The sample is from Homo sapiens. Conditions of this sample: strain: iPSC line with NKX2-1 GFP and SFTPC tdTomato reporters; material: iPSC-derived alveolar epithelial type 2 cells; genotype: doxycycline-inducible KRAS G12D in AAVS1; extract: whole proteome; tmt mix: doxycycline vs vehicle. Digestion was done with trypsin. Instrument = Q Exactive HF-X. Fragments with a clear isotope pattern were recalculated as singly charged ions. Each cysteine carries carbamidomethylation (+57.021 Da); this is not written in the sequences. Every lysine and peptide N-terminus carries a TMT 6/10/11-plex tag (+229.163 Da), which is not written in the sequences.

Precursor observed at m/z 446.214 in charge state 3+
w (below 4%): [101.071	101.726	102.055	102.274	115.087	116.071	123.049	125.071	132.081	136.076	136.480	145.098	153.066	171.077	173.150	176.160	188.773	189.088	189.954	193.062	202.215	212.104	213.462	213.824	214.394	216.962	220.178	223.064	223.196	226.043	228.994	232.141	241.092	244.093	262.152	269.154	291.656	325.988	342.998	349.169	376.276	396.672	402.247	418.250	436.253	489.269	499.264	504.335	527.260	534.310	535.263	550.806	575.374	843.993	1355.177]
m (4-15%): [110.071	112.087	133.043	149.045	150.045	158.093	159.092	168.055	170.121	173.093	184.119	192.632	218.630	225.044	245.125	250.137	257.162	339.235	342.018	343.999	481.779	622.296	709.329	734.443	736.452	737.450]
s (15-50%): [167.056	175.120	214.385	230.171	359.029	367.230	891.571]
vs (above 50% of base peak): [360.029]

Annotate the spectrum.
175.120: y1; 262.152: y2; 535.263: y4; 622.296: y5; 709.329: y6; 367.230: b1; 184.119: b1++; 527.260: b2; 158.093: y1-NH3; 245.125: y2-NH3; 349.169: b4-H2O++; 339.235: a1; 499.264: a2; 110.071: Imm-H; 112.087: Imm-R-NH3; 133.043: Imm-C(cam); 159.092: Imm-W; 230.171: intact tag

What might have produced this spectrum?
HCTSSSWSR
Confidence: almost certain

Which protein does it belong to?
Basement membrane-specific heparan sulfate proteoglycan core protein (HSPG2, P98160), residues 932 to 940.

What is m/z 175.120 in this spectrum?
For m/z 175.120, the assignment is y1: the last residue (R), charge 1+.

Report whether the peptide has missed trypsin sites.
No site was missed.